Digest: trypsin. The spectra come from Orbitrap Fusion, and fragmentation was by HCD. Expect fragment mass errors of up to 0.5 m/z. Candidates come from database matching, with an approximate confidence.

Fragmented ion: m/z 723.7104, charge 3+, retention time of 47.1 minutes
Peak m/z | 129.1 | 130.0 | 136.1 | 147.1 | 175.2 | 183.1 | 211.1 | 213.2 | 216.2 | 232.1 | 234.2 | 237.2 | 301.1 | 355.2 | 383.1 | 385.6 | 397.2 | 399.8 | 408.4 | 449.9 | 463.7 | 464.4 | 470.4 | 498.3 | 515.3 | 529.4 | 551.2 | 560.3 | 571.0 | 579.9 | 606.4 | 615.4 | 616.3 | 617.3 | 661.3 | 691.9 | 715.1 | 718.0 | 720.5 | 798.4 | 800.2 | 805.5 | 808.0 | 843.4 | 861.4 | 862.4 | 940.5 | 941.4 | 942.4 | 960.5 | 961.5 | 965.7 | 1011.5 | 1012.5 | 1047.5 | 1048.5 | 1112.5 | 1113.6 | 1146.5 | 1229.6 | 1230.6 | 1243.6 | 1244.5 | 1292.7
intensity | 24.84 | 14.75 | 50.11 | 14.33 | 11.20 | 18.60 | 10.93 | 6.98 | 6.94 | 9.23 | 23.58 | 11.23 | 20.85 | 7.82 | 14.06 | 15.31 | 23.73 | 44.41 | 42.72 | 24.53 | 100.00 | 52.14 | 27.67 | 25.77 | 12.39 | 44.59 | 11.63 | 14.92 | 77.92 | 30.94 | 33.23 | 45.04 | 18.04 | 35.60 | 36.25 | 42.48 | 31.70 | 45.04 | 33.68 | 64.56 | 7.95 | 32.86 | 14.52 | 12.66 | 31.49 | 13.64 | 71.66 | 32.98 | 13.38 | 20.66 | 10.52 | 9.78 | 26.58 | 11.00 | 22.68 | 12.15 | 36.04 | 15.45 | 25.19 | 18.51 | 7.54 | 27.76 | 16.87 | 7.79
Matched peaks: 129.1 -> a1 | 136.1 -> immonium Y | 147.1 -> y1 | 216.2 -> y2-H2O | 234.2 -> y2 | 397.2 -> y3 | 399.8 -> b6²⁺ | 463.7 -> b7²⁺ | 498.3 -> b4 | 529.4 -> b8²⁺ | 560.3 -> y4 | 571.0 -> b9-H2O²⁺ | 579.9 -> b9²⁺ | 606.4 -> b10-H2O²⁺ | 615.4 -> b10²⁺ | 617.3 -> y5 | 661.3 -> b5 | 718.0 -> precursor-H2O³⁺ | 720.5 -> b12²⁺ | 798.4 -> b6 | 805.5 -> b14²⁺ | 843.4 -> y7 | 940.5 -> y8 | 941.4 -> y8+i | 1011.5 -> y9 | 1012.5 -> y9+i | 1112.5 -> y10 | 1113.6 -> y10+i | 1229.6 -> b10 | 1230.6 -> b10+i | 1243.6 -> y11 | 1244.5 -> y11+i
Putative IDs:
1. RLVEYHQMTAPLIGYYSK [99%]
Modified residues: none; Theoretical neutral mass: 2168.1088 Da; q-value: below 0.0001